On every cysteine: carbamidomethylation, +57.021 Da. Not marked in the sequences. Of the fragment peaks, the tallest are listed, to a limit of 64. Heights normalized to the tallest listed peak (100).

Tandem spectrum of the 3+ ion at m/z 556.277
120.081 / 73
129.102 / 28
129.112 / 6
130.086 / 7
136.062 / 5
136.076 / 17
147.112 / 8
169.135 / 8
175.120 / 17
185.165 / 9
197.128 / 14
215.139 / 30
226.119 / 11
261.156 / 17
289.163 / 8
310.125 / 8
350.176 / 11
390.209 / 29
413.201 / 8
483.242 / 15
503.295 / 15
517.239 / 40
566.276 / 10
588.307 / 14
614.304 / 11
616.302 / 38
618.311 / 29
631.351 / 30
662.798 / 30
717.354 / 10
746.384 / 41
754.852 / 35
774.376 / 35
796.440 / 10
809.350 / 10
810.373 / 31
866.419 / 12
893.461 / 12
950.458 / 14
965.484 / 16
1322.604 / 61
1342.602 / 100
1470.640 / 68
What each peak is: [(120.081, "immonium F"), (129.112, "a1"), (175.120, "y1"), (289.163, "y2"), (350.176, "b7-H2O++"), (390.209, "y3"), (503.295, "y4"), (517.239, "b5"), (616.302, "b6"), (631.351, "y5"), (717.354, "b7"), (746.384, "y6"), (774.376, "b8"), (893.461, "y7"), (950.458, "y8")]
Best match: RSDGTVTGFDQLTNR 0.99
Modified residues: none; Formula: C68H111N23O26; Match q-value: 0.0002; Residues the ladder does not order: R1-T5

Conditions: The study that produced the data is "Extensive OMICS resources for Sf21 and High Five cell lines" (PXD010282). Species listed for the study: Spodoptera frugiperda and Trichoplusia ni. The sample: strain: High Five; material: cells; extract: tryptic peptides, high pH reversed-phase prefractionated; method: MaxQuant Andromeda peak list, HCD FTMS. The digest was prepared with trypsin. Where isotope peaks gave a fragment's charge, it was converted to its singly charged m/z.